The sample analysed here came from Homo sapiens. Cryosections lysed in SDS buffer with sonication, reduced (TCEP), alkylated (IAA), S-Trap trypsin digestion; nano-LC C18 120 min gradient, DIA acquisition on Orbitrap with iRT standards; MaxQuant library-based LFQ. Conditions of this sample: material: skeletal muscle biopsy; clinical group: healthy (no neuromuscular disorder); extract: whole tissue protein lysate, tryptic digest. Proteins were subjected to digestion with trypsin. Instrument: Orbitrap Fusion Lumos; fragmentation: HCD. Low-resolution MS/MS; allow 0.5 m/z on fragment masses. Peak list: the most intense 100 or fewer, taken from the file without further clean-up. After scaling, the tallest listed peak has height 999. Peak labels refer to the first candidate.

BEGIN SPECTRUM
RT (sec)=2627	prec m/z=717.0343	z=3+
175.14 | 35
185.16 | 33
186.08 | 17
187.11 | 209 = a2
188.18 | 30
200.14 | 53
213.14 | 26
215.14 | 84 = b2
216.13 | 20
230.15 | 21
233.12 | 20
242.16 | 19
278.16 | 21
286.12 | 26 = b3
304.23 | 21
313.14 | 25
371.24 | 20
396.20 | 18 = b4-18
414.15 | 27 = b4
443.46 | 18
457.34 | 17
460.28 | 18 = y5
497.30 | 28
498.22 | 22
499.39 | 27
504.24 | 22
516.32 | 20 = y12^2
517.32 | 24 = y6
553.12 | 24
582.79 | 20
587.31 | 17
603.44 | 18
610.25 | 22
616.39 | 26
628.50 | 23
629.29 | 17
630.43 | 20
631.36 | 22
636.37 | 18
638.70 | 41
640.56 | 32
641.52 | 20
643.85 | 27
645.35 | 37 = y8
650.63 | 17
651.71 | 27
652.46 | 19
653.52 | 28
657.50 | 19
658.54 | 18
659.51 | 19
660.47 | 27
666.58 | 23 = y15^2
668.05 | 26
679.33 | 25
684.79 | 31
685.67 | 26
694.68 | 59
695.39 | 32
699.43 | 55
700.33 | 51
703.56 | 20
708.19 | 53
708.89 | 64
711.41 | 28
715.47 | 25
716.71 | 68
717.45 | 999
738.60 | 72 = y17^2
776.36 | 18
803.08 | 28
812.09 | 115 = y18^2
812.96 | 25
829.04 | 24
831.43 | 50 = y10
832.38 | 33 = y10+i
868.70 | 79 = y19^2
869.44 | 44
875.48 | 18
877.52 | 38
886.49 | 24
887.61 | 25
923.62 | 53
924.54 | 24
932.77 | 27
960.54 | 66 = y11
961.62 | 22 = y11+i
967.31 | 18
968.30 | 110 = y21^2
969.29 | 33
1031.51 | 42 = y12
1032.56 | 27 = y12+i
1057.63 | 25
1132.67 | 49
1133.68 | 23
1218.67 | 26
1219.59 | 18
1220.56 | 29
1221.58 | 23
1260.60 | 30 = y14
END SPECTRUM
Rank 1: TLAQLFSGAQTAEGEGAGGGAKK
Est. probability: 99%
Other contenders: none
Formula: C91H149N27O33
Calculated monoisotopic mass: 2148.0811 Da
Explained intensity: 26%
Cleavages seen: 13 of 22
Protein: Myosin-2 (MYH2, Q9UKX2)
Location: 619-641
Observed mass: 2148.081 Da
Order not shown by the fragments: T1-L2, S7-G8, Q10-T11, G14-E15, G16-A17, G19-K23